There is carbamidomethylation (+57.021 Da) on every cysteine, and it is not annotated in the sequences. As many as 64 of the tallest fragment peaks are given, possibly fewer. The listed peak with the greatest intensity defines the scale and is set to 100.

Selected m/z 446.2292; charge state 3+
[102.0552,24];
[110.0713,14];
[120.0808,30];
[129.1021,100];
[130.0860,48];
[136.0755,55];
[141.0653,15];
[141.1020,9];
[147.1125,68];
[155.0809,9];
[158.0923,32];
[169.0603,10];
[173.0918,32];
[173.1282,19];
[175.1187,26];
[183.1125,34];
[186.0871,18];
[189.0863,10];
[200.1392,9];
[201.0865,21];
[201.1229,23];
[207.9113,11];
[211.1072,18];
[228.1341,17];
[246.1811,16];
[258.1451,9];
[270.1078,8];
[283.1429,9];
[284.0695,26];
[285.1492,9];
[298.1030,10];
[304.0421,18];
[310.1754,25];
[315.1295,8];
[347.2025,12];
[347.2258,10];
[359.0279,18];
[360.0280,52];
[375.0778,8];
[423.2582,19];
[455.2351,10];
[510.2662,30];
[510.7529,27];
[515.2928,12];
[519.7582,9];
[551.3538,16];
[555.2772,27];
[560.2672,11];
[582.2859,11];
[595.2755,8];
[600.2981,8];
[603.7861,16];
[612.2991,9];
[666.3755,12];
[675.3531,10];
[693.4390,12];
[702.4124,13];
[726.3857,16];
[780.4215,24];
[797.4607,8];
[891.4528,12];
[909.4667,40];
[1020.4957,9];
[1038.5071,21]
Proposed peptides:
  LNAEENDKLYK	0.99
Modified residues: none; Calculated monoisotopic mass: 1335.6670 Da; Explained intensity: 49%; Cleavages seen: 10 of 10
What each peak is:
[102.0552,24] "Imm-E";
[110.0713,14] "?";
[120.0808,30] "?";
[129.1021,100] "y1-H2O";
[130.0860,48] "y1-NH3";
[136.0755,55] "Imm-Y";
[141.0653,15] "?";
[141.1020,9] "?";
[147.1125,68] "y1";
[155.0809,9] "?";
[158.0923,32] "?";
[169.0603,10] "?";
[173.0918,32] "?";
[173.1282,19] "?";
[175.1187,26] "?";
[183.1125,34] "?";
[186.0871,18] "?";
[189.0863,10] "?";
[200.1392,9] "a2";
[201.0865,21] "?";
[201.1229,23] "?";
[207.9113,11] "?";
[211.1072,18] "b2-NH3";
[228.1341,17] "b2";
[246.1811,16] "?";
[258.1451,9] "?";
[270.1078,8] "?";
[283.1429,9] "?";
[284.0695,26] "?";
[285.1492,9] "?";
[298.1030,10] "?";
[304.0421,18] "?";
[310.1754,25] "y2";
[315.1295,8] "NAE internal";
[347.2025,12] "?";
[347.2258,10] "?";
[359.0279,18] "?";
[360.0280,52] "?";
[375.0778,8] "?";
[423.2582,19] "y3";
[455.2351,10] "y7^2";
[510.2662,30] "?";
[510.7529,27] "y8-H2O^2";
[515.2928,12] "?";
[519.7582,9] "y8^2";
[551.3538,16] "y4";
[555.2772,27] "y9^2";
[560.2672,11] "?";
[582.2859,11] "?";
[595.2755,8] "?";
[600.2981,8] "?";
[603.7861,16] "y10-NH3^2";
[612.2991,9] "y10^2";
[666.3755,12] "y5";
[675.3531,10] "?";
[693.4390,12] "?";
[702.4124,13] "?";
[726.3857,16] "?";
[780.4215,24] "y6";
[797.4607,8] "?";
[891.4528,12] "y7-H2O";
[909.4667,40] "y7";
[1020.4957,9] "y8-H2O";
[1038.5071,21] "y8"

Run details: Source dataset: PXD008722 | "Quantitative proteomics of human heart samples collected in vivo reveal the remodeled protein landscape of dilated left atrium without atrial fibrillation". Sample source (organism): Homo sapiens. Sample conditions: material: right atrium biopsy; clinical group: mitral valve regurgitation; fraction: 1. The digestion used trypsin. Fragmentation was carried out by HCD, with Q Exactive as the instrument.